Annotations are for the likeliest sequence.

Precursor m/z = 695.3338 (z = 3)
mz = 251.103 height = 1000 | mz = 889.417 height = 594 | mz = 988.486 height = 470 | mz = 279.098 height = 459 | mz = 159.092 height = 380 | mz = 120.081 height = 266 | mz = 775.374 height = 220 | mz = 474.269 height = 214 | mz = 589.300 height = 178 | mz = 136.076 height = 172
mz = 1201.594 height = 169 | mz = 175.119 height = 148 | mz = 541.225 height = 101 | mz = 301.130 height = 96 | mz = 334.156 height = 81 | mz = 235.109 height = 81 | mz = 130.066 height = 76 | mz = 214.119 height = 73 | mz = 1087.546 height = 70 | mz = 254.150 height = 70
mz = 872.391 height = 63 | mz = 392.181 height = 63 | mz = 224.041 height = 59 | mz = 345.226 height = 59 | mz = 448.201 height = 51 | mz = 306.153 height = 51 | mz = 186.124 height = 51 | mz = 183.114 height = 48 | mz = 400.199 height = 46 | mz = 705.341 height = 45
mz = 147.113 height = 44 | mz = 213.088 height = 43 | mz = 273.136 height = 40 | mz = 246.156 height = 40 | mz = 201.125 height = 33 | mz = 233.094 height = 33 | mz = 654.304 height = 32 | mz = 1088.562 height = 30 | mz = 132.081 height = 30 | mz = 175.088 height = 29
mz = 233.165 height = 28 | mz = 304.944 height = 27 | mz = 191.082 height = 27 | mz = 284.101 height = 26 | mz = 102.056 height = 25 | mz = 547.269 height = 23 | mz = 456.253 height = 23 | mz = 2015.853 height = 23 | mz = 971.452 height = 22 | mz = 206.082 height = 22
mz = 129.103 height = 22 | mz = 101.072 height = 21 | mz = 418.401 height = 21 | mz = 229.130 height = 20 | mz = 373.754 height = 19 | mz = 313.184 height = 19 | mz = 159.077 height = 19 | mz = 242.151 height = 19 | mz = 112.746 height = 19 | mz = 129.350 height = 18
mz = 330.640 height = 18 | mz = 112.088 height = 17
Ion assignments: 175.119 = y1; 246.156 = y2; 345.226 = y3; 474.269 = y4; 589.300 = y5; 775.374 = y6; 889.417 = y7; 988.486 = y8; 1087.546 = y9; 1201.594 = y10; 279.098 = b2; 392.181 = b3; 229.130 = y2-NH3; 456.253 = y4-H2O; 872.391 = y7-NH3; 971.452 = y8-NH3; 251.103 = a2; 159.077 = int(SA); 183.114 = int(IS-H2O); 186.124 = int(NV-CO); 201.125 = int(IS); 214.119 = int(NV); 273.136 = int(WN-CO); 301.130 = int(WN); 334.156 = int(FW); 400.199 = int(WNV); 448.201 = int(FWN); 547.269 = int(FWNV); 102.056 = immonium E; 112.088 = immonium R-NH3; 120.081 = immonium F; 136.076 = immonium Y; 159.092 = immonium W
Sequence: DYISAFWNVVNWDEVAR [firm]
Modified residues: none | Elemental formula: C97H134N24O28 | Calculated monoisotopic mass: 2082.9799 Da | Bonds covered: 12 of 16 | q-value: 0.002 | Organism: Bacillus subtilis | Peptide ends: one end was not made by the enzyme | Order not fixed by the main ion series: D1-Y2, S4-W7

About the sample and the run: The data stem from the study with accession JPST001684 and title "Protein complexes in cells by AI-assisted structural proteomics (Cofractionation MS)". Taxonomy: Bacillus subtilis subsp. subtilis str. 168. Recorded for this sample: strain: 168. The digestion used trypsin. Mass spectrometer used: Q Exactive.